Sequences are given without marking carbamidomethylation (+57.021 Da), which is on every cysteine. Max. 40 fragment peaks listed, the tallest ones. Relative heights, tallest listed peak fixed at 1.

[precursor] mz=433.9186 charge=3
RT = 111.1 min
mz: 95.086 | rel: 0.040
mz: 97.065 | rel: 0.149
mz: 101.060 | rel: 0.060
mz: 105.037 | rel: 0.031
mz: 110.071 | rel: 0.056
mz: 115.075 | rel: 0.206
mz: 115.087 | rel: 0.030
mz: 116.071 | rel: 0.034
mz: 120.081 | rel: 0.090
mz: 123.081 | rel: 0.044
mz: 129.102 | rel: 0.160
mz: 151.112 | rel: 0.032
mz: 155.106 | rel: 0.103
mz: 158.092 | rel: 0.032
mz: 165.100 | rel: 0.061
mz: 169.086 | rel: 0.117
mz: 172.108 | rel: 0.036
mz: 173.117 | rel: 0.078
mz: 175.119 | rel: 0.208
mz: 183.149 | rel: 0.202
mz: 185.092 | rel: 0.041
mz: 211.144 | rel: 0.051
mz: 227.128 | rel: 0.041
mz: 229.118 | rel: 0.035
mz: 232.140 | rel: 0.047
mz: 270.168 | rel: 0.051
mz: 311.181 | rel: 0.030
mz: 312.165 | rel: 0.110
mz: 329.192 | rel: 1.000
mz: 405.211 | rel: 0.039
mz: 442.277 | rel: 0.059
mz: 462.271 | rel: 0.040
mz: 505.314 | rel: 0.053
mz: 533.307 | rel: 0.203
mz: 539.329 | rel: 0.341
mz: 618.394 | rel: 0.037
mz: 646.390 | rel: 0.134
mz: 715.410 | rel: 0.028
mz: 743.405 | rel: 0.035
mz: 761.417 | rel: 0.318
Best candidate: KYGLALDPIPGR
Confidence in the match: 99%
PTMs: none; Formula: C60H98N16O16; Calculated mass: 1298.7347 Da; Precursor error: -0.5 ppm; Matched intensity: 69%; Bonds covered: 8 of 11; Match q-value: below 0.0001
Marked peaks:
- y1-NH3, 158.092
- y3^2, 165.100
- y1, 175.119
- internal-PI-CO, 183.149
- internal-PI, 211.144
- internal-LD, 229.118
- y2, 232.140
- y5^2, 270.168
- y3-H2O, 311.181
- y3-NH3, 312.165
- y3, 329.192
- internal-YGLA, 405.211
- y4, 442.277
- b4, 462.271
- a5, 505.314
- b5, 533.307
- y5, 539.329
- a6, 618.394
- b6, 646.390
- b7-H2O, 743.405
- b7, 761.417

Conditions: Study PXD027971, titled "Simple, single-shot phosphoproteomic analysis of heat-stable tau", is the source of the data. Species listed for the study: Macaca mulatta and Rattus norvegicus. Conditions of this sample: material: dorsolateral prefrontal cortex; time: 19.5 years of age; age group: aged, low tau phosphorylation; extract: heat-stable fraction, total lysate (unenriched). Digested with trypsin. MS used: Q Exactive.